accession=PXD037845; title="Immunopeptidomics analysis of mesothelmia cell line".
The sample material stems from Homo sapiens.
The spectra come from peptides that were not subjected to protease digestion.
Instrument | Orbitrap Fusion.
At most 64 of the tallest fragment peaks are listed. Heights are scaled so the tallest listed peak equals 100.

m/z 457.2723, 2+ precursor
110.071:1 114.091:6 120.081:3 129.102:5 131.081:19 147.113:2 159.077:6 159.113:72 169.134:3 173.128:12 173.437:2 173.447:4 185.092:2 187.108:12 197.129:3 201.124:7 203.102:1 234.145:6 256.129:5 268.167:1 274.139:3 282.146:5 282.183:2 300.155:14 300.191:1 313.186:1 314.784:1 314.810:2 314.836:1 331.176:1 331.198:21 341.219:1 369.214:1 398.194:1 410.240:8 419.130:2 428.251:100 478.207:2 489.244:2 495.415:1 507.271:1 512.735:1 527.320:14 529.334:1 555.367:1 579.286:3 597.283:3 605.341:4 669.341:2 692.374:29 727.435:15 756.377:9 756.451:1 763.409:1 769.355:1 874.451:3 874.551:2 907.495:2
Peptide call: SVSIVPPSK (medium, 75%) or SVSLVPPSK (very low, 25%)
Ion assignments, taking the likeliest candidate:
| m/z | ion |
|---|---|
| 129.102 | y1-H2O |
| 147.113 | y1 |
| 159.113 | a2 |
| 169.134 | internal VP-CO |
| 173.128 | internal SI-CO |
| 185.092 | internal PS |
| 187.108 | b2 |
| 197.129 | internal VP |
| 201.124 | internal SI |
| 234.145 | y2 |
| 256.129 | b3-H2O |
| 274.139 | b3 |
| 282.146 | internal PPS |
| 282.183 | internal VSI-H2O |
| 300.191 | internal VSI |
| 313.186 | y3-H2O |
| 331.198 | y3 |
| 369.214 | b4-H2O |
| 410.240 | y4-H2O |
| 428.251 | y4 |
| 527.320 | y5 |
| 727.435 | y7 |